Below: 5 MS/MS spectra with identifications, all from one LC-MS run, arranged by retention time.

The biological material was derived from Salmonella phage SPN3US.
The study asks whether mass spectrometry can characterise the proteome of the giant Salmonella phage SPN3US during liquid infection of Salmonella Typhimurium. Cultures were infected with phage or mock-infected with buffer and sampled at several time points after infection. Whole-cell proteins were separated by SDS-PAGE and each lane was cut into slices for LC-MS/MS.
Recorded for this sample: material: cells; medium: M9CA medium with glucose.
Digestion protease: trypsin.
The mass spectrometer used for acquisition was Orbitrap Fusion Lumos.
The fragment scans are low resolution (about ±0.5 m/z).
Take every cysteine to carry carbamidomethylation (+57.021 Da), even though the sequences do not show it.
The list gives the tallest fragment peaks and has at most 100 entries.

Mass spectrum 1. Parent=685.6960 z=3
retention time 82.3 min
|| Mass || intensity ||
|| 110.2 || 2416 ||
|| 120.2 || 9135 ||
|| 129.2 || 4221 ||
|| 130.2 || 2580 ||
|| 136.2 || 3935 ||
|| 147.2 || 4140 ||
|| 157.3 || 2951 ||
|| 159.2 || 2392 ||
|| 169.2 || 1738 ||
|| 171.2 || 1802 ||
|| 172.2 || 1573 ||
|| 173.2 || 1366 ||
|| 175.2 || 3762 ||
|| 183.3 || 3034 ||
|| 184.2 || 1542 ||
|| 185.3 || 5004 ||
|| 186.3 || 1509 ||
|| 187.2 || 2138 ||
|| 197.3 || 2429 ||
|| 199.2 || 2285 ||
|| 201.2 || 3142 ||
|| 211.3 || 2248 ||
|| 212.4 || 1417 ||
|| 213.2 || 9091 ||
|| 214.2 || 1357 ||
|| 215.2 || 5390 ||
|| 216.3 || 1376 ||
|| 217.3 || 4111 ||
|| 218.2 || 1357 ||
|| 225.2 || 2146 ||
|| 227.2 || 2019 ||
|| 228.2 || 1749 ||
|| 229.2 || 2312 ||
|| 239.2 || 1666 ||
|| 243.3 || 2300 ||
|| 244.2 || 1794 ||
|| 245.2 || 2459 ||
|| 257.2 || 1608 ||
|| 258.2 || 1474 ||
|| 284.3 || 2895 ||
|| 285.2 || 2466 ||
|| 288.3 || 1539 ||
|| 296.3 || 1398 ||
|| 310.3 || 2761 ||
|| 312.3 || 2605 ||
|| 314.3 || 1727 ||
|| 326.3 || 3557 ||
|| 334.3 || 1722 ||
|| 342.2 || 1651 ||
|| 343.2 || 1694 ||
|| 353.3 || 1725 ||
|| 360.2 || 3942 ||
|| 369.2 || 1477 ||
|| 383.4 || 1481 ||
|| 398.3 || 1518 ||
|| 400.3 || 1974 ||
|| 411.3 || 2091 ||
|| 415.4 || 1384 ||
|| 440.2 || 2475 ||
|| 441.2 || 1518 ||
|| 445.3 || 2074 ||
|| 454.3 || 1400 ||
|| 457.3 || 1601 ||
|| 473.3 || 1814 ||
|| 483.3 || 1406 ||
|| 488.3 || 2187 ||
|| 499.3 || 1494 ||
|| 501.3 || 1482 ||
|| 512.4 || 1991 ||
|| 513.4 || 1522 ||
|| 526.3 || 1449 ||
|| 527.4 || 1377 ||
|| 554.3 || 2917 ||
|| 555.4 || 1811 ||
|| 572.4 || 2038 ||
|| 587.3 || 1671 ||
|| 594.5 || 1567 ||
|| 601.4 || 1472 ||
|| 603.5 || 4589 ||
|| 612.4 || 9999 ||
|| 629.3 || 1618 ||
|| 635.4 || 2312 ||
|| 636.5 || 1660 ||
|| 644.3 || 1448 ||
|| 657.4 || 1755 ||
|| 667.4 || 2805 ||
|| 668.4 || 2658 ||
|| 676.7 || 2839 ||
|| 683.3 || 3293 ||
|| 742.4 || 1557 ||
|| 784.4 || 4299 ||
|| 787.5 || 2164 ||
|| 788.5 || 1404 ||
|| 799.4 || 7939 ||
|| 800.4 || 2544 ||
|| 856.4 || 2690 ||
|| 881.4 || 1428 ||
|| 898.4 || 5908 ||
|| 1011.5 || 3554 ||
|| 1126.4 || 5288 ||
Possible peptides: {"EIVDPLTPDASESVNNILK at M+1": "99%"}
PTMs: none | Formula: C89H148N22O33 | Residues the ladder does not order: E1-V3, T7-E12, S13-V14, N16-I17
Peak assignments:
m/z 129.2: y1-18
m/z 147.2: y1
m/z 215.2: a2
m/z 225.2: b2-18
m/z 243.3: b2 or y2-17
m/z 314.3: a3
m/z 342.2: b3
m/z 457.3: b4
m/z 526.3: b10(2+) or a5
m/z 554.3: b5
m/z 601.4: y5
m/z 667.4: b6
m/z 784.4: b15(2+)
m/z 787.5: y7
m/z 788.5: y7 13C
m/z 799.4: y15(2+)
m/z 898.4: b17(2+)

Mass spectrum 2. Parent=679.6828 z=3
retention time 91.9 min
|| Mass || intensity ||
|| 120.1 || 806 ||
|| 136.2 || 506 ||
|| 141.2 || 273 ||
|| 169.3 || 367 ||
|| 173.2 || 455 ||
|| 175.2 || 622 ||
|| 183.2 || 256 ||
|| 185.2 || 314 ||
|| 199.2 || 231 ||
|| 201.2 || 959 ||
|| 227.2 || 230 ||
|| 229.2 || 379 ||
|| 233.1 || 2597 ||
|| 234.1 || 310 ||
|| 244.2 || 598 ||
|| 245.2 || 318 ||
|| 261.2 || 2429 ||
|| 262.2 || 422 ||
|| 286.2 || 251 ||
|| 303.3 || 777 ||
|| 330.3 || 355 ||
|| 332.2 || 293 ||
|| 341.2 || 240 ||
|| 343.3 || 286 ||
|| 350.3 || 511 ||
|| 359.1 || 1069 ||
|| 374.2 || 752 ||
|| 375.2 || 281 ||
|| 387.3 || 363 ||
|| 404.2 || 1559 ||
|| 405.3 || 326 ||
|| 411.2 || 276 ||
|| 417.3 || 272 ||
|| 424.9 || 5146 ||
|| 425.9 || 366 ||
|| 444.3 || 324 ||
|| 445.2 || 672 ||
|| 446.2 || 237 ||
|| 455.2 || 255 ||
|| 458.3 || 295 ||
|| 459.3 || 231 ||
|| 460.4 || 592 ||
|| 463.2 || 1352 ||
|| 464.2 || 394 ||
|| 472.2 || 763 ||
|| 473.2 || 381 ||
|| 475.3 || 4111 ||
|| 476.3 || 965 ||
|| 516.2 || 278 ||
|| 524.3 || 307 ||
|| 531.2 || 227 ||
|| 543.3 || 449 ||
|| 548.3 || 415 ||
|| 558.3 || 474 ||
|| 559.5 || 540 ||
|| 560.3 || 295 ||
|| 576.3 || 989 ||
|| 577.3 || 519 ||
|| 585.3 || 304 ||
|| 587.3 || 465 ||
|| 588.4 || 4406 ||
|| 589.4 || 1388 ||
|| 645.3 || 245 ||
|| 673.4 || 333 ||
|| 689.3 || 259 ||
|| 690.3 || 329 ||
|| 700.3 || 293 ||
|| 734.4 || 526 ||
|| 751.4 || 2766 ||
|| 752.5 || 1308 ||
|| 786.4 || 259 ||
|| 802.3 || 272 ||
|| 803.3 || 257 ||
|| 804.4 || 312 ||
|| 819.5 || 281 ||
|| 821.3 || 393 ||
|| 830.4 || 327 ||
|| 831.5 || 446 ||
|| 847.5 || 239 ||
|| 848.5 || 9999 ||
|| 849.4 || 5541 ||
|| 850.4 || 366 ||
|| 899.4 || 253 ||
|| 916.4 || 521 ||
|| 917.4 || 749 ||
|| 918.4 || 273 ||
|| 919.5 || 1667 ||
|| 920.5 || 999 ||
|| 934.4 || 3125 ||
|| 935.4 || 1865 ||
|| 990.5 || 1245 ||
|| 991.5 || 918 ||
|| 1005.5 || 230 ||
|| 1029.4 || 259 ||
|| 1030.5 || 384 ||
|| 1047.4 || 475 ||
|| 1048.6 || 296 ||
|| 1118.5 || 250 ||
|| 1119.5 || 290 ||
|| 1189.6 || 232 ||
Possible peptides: {"LSFDINEDIAAPYIATGAR": "99%"}
PTMs: none | Formula: C91H141N23O30 | Residues the ladder does not order: L1-S2, F3-D4, G17-A18
Peak assignments:
m/z 120.1: imm(F)
m/z 136.2: imm(Y)
m/z 175.2: y1
m/z 201.2: b2
m/z 303.3: y3
m/z 404.2: y4
m/z 405.3: y4 13C
m/z 424.9: y8(2+)
m/z 445.2: b4-18
m/z 446.2: b4-18 13C
m/z 458.3: y5-17
m/z 463.2: b4
m/z 464.2: b4 13C
m/z 475.3: y5
m/z 476.3: y5 13C
m/z 558.3: b5-18
m/z 576.3: b5
m/z 588.4: y6
m/z 589.4: y6 13C
m/z 690.3: b6
m/z 734.4: y7-17
m/z 751.4: y7
m/z 752.5: y7 13C
m/z 802.3: b7-17
m/z 819.5: b7
m/z 830.4: y8-18
m/z 848.5: y8
m/z 849.4: y8 13C
m/z 916.4: b8-18
m/z 917.4: b8-17
m/z 918.4: b8-17 13C
m/z 919.5: y9
m/z 920.5: y9 13C
m/z 934.4: b8
m/z 935.4: b8 13C
m/z 990.5: y10
m/z 991.5: y10 13C
m/z 1029.4: b9-18
m/z 1118.5: b10
m/z 1189.6: b11

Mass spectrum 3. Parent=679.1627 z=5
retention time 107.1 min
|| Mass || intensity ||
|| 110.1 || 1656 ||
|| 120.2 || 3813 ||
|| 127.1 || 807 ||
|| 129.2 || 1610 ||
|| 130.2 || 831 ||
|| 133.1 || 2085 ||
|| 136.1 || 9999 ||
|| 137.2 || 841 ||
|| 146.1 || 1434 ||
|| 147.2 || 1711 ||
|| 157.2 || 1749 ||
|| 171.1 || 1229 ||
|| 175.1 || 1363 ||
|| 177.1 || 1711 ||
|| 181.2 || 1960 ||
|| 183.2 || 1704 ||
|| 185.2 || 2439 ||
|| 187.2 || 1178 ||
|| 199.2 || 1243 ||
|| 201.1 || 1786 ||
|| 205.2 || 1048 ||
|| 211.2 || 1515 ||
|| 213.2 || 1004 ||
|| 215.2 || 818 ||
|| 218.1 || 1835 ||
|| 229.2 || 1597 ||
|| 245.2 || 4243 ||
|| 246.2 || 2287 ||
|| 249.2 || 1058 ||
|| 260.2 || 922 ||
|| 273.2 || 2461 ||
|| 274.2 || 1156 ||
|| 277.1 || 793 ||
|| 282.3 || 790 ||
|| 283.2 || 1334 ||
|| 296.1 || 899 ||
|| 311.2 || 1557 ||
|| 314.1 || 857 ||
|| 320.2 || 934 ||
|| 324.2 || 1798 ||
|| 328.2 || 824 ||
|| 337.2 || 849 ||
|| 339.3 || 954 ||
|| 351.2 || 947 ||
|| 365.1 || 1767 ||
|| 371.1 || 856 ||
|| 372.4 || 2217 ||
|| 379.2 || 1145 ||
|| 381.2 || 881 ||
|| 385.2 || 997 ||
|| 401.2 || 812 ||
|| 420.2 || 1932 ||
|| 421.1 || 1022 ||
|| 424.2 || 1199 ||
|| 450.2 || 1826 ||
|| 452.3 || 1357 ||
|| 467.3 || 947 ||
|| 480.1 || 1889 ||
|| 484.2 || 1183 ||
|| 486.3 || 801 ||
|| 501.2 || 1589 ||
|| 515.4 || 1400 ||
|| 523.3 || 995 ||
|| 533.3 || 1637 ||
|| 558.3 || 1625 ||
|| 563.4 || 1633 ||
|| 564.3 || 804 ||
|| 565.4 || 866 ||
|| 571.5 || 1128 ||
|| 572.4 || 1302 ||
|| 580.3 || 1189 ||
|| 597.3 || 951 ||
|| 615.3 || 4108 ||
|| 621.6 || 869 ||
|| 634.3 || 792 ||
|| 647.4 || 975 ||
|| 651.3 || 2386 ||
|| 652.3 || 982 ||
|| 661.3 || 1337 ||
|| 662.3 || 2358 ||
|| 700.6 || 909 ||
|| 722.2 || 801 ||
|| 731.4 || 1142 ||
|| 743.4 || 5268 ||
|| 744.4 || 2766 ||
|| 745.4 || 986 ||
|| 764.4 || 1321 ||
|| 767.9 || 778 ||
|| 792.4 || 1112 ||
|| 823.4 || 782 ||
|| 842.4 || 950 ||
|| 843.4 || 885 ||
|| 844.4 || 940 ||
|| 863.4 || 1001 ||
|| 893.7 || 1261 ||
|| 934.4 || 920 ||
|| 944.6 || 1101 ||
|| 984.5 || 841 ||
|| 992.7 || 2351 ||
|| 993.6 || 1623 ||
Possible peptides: {"LAQGPIALYCGFDPTADSLHLGHLVPLLCLK at M+2": "98%"}
PTMs: only the fixed ones | Formula: C155H245N39O42S2 | Residues the ladder does not order: L1-A2, Q3-P5, Y9-D13, P14-T15, A16-V25, P26-L27
Peak assignments:
m/z 110.1: imm(H)
m/z 120.2: imm(F)
m/z 136.1: imm(Y)
m/z 147.2: y1
m/z 157.2: a2
m/z 185.2: b2
m/z 260.2: y2
m/z 296.1: b3-17
m/z 420.2: y3
m/z 450.2: b5-17
m/z 467.3: b5
m/z 533.3: y4
m/z 563.4: b6-17
m/z 564.3: b6-17 13C
m/z 580.3: b6
m/z 634.3: b7-17
m/z 651.3: b7
m/z 652.3: b7 13C
m/z 743.4: y6
m/z 744.4: y6 13C
m/z 764.4: b8
m/z 893.7: y16(2+)
m/z 992.7: y18(2+)

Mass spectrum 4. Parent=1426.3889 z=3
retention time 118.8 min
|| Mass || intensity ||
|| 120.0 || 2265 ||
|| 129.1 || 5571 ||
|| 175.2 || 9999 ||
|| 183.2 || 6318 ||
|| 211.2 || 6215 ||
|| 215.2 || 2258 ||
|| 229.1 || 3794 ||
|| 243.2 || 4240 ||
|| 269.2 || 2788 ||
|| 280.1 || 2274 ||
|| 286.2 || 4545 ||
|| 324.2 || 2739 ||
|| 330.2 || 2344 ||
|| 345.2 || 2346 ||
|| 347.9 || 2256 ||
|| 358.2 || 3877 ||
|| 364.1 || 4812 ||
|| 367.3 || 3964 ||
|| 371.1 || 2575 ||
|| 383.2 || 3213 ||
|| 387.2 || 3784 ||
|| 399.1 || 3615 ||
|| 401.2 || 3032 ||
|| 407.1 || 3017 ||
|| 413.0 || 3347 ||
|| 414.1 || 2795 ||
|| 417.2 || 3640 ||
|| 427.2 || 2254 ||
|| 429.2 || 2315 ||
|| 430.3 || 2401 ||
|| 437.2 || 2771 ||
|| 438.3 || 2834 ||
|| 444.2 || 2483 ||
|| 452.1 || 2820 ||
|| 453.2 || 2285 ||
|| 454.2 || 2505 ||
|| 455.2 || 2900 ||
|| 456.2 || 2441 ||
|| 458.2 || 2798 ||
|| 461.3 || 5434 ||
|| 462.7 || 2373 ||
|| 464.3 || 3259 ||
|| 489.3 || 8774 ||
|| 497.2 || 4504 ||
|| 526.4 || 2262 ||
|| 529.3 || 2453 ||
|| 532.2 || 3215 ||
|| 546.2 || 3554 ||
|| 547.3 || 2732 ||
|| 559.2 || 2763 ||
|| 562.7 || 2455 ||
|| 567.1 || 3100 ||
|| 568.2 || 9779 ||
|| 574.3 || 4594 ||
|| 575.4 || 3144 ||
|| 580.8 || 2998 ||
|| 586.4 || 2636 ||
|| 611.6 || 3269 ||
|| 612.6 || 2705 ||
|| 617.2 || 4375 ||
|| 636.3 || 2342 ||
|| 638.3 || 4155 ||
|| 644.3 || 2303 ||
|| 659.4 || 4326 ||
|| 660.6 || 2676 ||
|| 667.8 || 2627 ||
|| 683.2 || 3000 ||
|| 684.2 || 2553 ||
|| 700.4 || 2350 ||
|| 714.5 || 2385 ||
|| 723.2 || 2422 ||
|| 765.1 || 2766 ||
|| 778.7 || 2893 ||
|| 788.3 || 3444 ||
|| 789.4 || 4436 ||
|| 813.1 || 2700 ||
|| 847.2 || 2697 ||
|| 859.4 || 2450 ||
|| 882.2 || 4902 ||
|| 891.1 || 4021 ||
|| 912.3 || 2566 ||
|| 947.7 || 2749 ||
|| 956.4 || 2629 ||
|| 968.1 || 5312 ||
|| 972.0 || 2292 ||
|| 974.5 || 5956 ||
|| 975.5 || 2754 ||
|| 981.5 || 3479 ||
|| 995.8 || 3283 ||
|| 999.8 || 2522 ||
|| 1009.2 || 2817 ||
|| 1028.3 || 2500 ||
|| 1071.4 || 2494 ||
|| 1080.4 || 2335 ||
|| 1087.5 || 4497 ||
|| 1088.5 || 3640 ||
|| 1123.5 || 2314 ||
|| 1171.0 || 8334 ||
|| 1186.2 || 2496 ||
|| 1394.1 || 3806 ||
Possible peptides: {"FGVNQDADYLAM(+15.99)NPNGLVPLLKDDETDLLLWESNAIVR at M+2": "85%"}
PTMs: oxidation on M12 | Formula: C190H296N48O62S | Residues the ladder does not order: F1-Q5, D6-D8, Y9-L10, A11-V18, P19-L21, K22-L29, S33-N34, I36-V37
Peak assignments:
m/z 120.0: imm(F)
m/z 175.2: y1
m/z 330.2: y6(2+)
m/z 387.2: y3
m/z 458.2: y4
m/z 529.3: b5-17
m/z 546.2: b5
m/z 644.3: b6-17
m/z 659.4: y6
m/z 788.3: y7
m/z 847.2: b8
m/z 974.5: y8
m/z 975.5: y8 13C
m/z 1009.2: y17(2+)
m/z 1087.5: y9
m/z 1088.5: y9 13C
m/z 1123.5: b10
m/z 1171.0: y20(2+)

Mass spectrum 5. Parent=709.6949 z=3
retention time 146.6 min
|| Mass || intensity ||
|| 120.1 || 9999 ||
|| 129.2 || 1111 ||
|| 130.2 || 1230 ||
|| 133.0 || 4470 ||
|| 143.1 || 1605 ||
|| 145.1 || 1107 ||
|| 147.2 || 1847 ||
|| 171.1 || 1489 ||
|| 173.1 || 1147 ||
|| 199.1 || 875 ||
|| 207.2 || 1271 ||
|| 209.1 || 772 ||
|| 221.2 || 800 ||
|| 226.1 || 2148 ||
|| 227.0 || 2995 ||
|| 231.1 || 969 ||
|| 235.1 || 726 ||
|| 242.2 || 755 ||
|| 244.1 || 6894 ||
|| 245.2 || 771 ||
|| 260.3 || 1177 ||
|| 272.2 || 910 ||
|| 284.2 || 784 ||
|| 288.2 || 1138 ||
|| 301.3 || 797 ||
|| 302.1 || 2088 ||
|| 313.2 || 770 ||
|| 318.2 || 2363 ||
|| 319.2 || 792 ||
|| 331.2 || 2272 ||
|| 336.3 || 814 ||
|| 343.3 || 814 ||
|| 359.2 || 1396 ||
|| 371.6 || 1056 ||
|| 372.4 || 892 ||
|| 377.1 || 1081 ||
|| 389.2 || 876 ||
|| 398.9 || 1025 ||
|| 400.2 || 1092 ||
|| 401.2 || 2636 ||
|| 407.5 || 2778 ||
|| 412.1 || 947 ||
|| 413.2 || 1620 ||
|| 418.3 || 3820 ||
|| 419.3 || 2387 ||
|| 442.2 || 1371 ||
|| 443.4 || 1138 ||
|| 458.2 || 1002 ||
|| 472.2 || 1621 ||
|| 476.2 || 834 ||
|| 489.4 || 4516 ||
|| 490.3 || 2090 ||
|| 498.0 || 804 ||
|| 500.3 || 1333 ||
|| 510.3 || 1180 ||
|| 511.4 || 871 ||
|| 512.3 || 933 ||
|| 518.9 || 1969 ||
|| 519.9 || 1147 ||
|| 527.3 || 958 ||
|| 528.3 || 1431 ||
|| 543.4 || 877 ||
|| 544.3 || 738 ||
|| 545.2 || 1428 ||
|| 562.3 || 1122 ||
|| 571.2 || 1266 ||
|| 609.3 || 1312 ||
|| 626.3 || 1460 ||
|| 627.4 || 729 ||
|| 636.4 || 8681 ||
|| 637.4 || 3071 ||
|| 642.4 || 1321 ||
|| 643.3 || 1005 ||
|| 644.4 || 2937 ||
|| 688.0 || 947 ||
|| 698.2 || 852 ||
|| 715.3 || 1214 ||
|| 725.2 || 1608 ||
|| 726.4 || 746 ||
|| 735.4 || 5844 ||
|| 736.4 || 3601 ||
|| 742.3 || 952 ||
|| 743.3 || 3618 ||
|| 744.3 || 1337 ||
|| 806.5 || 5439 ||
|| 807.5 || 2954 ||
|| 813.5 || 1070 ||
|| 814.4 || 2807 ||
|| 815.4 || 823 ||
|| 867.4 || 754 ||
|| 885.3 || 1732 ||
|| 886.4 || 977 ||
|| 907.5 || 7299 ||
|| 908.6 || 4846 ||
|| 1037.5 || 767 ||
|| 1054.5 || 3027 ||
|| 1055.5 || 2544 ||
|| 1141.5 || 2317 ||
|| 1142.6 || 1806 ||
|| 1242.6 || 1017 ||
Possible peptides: {"DQN(+0.98)GEVVAATSFTAVFASALK": "98%"}
PTMs: deamidation on N3 | Formula: C94H147N23O33 | Protein: Uncharacterized protein (SPN3US_0022, G5DEB5) | Protein's organism: Salmonella phage | Residues the ladder does not order: D1-Q2, N3-E5
Peak assignments:
m/z 120.1: imm(F)
m/z 147.2: y1
m/z 227.0: b2-17
m/z 242.2: y2-18
m/z 244.1: b2
m/z 260.3: y2
m/z 313.2: y3-18
m/z 331.2: y3
m/z 400.2: y4-18
m/z 401.2: y4-17
m/z 418.3: y4
m/z 489.4: y5
m/z 545.2: b5
m/z 626.3: b6-18
m/z 627.4: b6-18 13C
m/z 636.4: y6
m/z 637.4: y6 13C
m/z 688.0: b14-18(2+)
m/z 715.3: a7
m/z 735.4: y7
m/z 736.4: y7 13C
m/z 742.3: y15(2+)
m/z 743.3: b7
m/z 744.3: b7 13C
m/z 806.5: y8
m/z 807.5: y8 13C
m/z 814.4: b8
m/z 815.4: b8 13C
m/z 867.4: b9-18
m/z 885.3: b9 or y18(2+)
m/z 907.5: y9
m/z 908.6: y9 13C
m/z 1037.5: y10-17
m/z 1054.5: y10
m/z 1055.5: y10 13C
m/z 1141.5: y11
m/z 1142.6: y11 13C
m/z 1242.6: y12